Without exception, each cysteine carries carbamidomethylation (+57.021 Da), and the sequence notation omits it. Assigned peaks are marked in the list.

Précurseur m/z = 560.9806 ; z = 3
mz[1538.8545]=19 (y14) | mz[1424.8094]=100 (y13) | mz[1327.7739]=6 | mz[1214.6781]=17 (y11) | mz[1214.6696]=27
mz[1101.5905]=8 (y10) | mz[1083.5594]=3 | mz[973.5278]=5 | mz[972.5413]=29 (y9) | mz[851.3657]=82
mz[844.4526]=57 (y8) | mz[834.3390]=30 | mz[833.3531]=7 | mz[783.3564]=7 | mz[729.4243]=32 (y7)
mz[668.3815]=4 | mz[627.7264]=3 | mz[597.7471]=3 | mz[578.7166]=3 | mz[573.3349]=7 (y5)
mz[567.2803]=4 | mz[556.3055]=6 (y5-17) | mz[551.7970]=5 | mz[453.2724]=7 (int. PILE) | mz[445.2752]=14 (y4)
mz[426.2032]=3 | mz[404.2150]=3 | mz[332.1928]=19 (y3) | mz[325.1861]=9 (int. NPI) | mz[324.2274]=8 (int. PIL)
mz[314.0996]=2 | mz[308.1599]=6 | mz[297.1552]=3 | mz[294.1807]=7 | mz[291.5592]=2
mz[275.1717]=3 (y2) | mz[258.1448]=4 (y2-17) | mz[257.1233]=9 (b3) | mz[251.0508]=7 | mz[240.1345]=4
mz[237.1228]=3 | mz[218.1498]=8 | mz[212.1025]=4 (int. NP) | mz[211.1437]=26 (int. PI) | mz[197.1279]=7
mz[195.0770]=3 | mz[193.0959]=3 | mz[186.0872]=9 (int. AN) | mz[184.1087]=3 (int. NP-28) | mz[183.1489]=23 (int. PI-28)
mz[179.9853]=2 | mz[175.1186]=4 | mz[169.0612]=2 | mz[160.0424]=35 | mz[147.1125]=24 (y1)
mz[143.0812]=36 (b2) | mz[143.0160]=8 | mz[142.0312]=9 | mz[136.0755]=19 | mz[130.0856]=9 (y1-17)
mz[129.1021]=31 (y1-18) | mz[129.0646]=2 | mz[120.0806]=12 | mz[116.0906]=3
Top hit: AANPILEKN(deam)GVQIGQK
Probability: 99%
Modifications: deamidation on N9; Formula: C73H125N21O24; Error: -0.4 ppm; Explained intensity: 59%; Bonds covered: 12 of 15; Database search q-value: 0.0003; From protein: Amino acid/amide ABC transporter substrate-binding protein, HAAT family (SAMN05444388_105126, A0A1M5NUA1); Protein positions: 119-134; Species: Flavobacterium johnsoniae; Order not fixed by the main ion series: P4-I5, G10-V11

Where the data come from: The sample under study is from Flavobacterium johnsoniae. Sample conditions: strain: CJ1827 (streptomycin-resistant derivative of ATCC 17061); material: cell lysate; medium: Casitone Yeast Extract (CYE); extract: anti-GFP co-immunoprecipitation after DSSO cross-linking. Proteins were subjected to digestion with trypsin. Instrument | Q Exactive Plus. Peaks come from MaxQuant's processed lists, in which most multiply charged fragments are given as 1+.